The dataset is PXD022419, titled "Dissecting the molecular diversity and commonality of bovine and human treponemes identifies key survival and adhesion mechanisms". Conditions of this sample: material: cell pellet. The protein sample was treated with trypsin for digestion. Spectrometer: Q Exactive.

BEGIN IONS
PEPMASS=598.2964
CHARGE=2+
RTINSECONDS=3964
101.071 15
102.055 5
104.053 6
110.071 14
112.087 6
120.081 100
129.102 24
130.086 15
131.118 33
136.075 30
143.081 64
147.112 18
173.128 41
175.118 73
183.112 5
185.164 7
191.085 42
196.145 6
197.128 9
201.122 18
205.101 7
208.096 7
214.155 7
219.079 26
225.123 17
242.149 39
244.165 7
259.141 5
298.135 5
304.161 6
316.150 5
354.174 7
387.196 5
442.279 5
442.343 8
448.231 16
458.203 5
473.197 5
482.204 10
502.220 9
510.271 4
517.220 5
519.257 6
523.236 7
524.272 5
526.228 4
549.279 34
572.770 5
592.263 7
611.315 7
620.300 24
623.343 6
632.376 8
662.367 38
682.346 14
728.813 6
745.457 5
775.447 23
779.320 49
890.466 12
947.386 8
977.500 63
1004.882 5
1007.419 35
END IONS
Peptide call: SMSDLLTAAMR
Reliability: confident
Other possibilities: -
Elemental formula: C48H86N14O17S2
Theoretical neutral mass: 1194.5737 Da
Mass error: +3.8 ppm
Explained intensity: 31%
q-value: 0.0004
Order not fixed by the main ion series: S1-M2, A8-M10
Assignments: 175.118 = y(1), 977.500 = y(9), 191.085 = a(2), 662.367 = y(6), 549.279 = y(5), 219.079 = b(2), 775.447 = y(7), 448.231 = y(4), 890.466 = y(8), 104.053 = Imm-M, 112.087 = Imm-R-NH3, 316.150 = SDL internal